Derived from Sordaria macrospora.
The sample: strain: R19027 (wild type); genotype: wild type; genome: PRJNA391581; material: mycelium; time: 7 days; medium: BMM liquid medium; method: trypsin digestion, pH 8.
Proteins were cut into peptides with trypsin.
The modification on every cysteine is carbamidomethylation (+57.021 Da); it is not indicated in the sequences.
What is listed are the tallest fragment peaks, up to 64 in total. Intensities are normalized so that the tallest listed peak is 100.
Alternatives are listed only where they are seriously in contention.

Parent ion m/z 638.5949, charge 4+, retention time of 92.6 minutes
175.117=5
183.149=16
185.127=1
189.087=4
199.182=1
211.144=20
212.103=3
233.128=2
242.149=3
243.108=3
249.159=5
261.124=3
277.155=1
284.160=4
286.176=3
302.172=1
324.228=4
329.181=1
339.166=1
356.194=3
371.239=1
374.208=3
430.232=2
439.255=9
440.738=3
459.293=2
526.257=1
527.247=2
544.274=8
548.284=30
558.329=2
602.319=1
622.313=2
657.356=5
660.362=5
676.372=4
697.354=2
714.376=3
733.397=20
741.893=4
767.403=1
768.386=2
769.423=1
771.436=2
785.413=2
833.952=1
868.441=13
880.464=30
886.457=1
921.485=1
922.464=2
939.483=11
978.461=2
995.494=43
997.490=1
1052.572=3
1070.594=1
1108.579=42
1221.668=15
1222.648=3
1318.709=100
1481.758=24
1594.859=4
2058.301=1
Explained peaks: 175.12 y1; 183.15 int PL-28; 185.13 int AL; 189.09 b2; 211.14 int PL; 233.13 int YP-28; 242.15 int IQ; 243.11 int QN; 249.16 int LY-28; 261.12 int YP; 277.16 int LY; 284.16 b3-18; 286.18 int TAL; 302.17 b3; 324.23 int PLI; 329.18 int SIQ; 356.19 int IQN; 374.21 int LYP; 430.23 b4; 439.26 int PLID; 440.74 y7(2+); 526.26 b5-18; 527.25 b5-17; 544.27 b5; 548.28 y4; 602.32 y10-18(2+); 657.36 b6; 676.37 y5; 697.35 b7-17; 714.38 b7; 733.40 y6; 767.40 b8-18; 768.39 b8-17; 785.41 b8; 868.44 b9-18; 880.46 y7; 886.46 b9; 939.48 b10-18; 978.46 y8-17; 995.49 y8; 1052.57 b11-18; 1070.59 b11; 1108.58 y9; 1221.67 y10; 1318.71 y11; 1481.76 y12; 1594.86 y13
First choice: TSIQNLGATALYPLIDFGKPFER, 99%
Elemental formula: C118H183N29O34
Calculated monoisotopic mass: 2550.3482 Da
Mass error: +0.9 ppm
Bonds covered: 19 of 22
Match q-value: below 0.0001
Source protein: Uncharacterized protein (SMACR_03336, A0A8S8ZG01)
Precursor neutral mass: 2550.350 Da